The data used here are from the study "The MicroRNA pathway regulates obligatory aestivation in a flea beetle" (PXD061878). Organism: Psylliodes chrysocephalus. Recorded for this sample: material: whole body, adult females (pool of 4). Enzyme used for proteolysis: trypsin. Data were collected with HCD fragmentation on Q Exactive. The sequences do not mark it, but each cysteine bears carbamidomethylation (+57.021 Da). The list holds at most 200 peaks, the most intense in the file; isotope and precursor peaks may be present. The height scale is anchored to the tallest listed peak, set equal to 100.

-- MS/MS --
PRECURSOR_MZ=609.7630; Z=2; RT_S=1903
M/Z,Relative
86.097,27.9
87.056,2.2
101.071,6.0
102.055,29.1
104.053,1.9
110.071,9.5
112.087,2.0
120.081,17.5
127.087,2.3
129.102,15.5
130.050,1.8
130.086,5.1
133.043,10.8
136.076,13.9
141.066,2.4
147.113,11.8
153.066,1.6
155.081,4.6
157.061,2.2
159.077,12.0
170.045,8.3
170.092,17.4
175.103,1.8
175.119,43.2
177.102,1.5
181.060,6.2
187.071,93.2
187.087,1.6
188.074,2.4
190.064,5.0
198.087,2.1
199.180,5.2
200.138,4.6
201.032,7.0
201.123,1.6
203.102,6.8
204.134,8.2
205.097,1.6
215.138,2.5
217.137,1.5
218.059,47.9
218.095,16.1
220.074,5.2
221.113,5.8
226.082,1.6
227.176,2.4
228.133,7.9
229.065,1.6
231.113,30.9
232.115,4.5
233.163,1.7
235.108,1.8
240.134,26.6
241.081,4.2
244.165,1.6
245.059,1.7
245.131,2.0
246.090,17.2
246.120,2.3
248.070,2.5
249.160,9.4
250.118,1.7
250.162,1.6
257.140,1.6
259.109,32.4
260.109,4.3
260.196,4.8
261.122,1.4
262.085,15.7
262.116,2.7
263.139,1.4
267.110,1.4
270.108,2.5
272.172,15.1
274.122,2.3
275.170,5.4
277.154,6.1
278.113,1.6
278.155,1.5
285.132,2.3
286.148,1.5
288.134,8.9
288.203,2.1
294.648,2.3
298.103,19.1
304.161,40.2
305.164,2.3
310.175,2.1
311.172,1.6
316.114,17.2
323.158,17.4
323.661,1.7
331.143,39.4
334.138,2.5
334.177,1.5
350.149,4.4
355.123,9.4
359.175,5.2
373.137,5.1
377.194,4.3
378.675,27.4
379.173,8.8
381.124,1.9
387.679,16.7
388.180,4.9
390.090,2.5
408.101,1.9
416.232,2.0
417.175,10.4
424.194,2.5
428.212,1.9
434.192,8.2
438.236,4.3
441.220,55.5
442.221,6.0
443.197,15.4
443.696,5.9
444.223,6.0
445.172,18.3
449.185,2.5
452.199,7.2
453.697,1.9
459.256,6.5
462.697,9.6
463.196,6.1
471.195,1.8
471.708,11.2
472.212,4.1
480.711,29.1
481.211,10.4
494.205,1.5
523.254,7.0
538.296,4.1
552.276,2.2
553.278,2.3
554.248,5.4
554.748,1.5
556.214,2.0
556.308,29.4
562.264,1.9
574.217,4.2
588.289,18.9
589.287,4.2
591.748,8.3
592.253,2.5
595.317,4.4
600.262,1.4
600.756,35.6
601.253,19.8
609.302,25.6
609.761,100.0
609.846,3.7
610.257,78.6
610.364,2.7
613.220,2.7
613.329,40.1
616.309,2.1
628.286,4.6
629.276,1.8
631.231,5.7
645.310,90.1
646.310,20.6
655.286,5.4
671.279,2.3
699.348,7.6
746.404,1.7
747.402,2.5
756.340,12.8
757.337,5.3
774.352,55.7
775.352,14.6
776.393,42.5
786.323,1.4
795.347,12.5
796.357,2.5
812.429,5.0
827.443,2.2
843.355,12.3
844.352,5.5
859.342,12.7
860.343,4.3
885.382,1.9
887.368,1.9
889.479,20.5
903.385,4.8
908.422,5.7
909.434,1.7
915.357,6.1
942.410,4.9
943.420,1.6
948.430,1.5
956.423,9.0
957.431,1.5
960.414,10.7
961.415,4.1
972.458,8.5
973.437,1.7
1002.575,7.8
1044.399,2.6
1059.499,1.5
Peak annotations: {"175.119": "y1 +R", "304.161": "y2 +E", "441.220": "y3 +H", "588.289": "y4 +F", "645.310": "y5 +G", "323.158": "y5++", "774.352": "y6 +E", "387.679": "y6++", "903.385": "y7 +E", "452.199": "y7++", "960.414": "y8 +G", "480.711": "y8++", "554.248": "y9++ +F", "259.109": "b2 +[-17.0265]-QF", "445.172": "b4 +GE", "574.217": "b5 +E", "631.231": "b6 +G", "915.357": "b8 +FH", "1044.399": "b9 +E", "286.148": "y2-H2O", "424.194": "y3-NH3", "628.286": "y5-NH3", "756.340": "y6-H2O", "378.675": "y6-H2O++", "885.382": "y7-H2O", "443.197": "y7-H2O++", "942.410": "y8-H2O", "471.708": "y8-H2O++", "613.220": "b6-H2O", "449.185": "b8-H2O++", "231.113": "a2", "288.134": "a3", "417.175": "a4", "887.368": "a8", "600.756": "prec-H2O++", "609.761": "prec++", "159.077": "int(GE-CO)", "177.102": "int(FG-CO)", "187.071": "int(GE)", "205.097": "int(FG)", "257.140": "int(FH-CO)", "267.110": "int(HE)", "285.132": "int(FH)", "298.103": "int(GEE-H2O)", "316.114": "int(GEE)", "334.138": "int(FGE)", "373.137": "int(GEEG)", "471.195": "int(EGFH)", "101.071": "Q immonium", "102.055": "E immonium", "110.071": "H immonium", "112.087": "R-NH3 immonium", "120.081": "F immonium", "188.074": "int(GE) 13C", "232.115": "a2 13C", "305.164": "y2 13C", "323.661": "y5++ 13C", "379.173": "y6-H2O++ 13C", "388.180": "y6++ 13C", "442.221": "y3 13C", "443.696": "y7-H2O++ 13C", "472.212": "y8-H2O++ 13C", "481.211": "y8++ 13C", "554.748": "y9++ 13C", "589.287": "y4 13C", "601.253": "prec-H2O++ 13C", "610.257": "prec++ 13C", "646.310": "y5 13C", "757.337": "y6-H2O 13C", "775.352": "y6 13C", "943.420": "y8-H2O 13C", "961.415": "y8 13C"}
Rank 1: [-17.0265]-QFGEEGFHER
Probability: 0.99
Modified residues: cyclisation to pyroglutamate on the N-terminus
Formula: C54H71N15O18
Error: +1.1 ppm
Explained intensity: 58%
Cleavages seen: 9 of 9
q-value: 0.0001
Source protein: LIM zinc-binding domain-containing protein (PSYICH_LOCUS10856, A0A9P0GD05)
Protein positions: 113-122
Precursor neutral mass: 1217.511 Da
Residues whose order the peaks leave open: none